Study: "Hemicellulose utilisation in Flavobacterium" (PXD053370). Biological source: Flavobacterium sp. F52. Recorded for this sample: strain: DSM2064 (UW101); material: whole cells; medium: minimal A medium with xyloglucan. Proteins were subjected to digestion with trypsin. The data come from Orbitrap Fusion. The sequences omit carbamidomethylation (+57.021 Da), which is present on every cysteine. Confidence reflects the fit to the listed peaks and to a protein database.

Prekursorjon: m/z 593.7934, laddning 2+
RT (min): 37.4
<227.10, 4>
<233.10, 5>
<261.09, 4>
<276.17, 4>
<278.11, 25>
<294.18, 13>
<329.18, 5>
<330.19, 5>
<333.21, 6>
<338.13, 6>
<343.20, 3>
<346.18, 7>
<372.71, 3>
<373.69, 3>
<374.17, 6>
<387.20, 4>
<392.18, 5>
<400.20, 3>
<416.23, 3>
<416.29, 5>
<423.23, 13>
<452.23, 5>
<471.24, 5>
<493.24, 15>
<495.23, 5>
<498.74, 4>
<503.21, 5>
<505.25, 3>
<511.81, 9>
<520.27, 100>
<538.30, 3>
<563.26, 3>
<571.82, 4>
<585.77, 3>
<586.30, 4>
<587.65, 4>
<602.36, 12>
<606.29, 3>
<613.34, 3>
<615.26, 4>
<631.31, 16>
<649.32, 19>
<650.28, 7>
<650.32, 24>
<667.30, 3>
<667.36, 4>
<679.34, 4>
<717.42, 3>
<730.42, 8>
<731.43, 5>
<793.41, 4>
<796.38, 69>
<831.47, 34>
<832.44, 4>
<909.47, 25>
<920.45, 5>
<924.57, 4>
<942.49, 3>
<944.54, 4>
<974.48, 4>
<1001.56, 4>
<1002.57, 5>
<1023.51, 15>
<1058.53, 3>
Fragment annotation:
y2	294.18
y3	423.23
y4	520.27
y5	649.32
y6	796.38
y7	909.47
y8	1023.51
b2	278.11
y5-H2O	631.31
b2-NH3	261.09
b3-NH3	374.17
b5-NH3	650.28
internal EP	227.10
internal FEPE	503.21
ID: YNLFEPEFK
ID confidence: 99%
Mods: none; Elemental formula: C58H79N11O16; Calculated mass: 1185.5706 Da; Mass error: +1.4 ppm; Matched intensity: 53%; Bond coverage: 7 of 8; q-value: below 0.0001; Observed mass: 1185.572 Da